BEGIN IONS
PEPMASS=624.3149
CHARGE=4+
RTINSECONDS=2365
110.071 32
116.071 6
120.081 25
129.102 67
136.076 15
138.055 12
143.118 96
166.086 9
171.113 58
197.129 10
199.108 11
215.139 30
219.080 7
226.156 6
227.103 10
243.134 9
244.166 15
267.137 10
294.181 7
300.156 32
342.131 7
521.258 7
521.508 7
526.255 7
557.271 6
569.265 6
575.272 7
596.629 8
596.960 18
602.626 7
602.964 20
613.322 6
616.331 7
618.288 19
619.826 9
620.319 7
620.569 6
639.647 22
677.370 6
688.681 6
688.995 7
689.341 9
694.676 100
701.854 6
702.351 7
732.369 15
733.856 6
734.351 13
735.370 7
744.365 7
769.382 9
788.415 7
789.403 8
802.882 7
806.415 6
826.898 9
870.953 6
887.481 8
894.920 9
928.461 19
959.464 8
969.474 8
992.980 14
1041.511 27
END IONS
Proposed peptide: GLELPEDEEEKKKMEESKAKF
Match probability: 99%
Modified residues: none | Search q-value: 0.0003
Peak annotations: 120.081 is Imm-F, 143.118 is a2, 166.086 is y1, 171.113 is b2, 199.108 is internal PE-CO, 215.139 is internal LE-CO, 227.103 is internal PE, 243.134 is internal LE, 294.181 is y2, 300.156 is b3, 342.131 is internal PED, 694.676 is y17+++, 732.369 is y18+++, 870.953 is y14++, 928.461 is y15++, 969.474 is y8, 992.980 is y16++, 1041.511 is y17++

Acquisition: The study's record names Escherichia coli and Homo sapiens. The experiment did not involve protease digestion of the sample. Spectra were acquired by HCD fragmentation; the instrument was Orbitrap Exploris 480.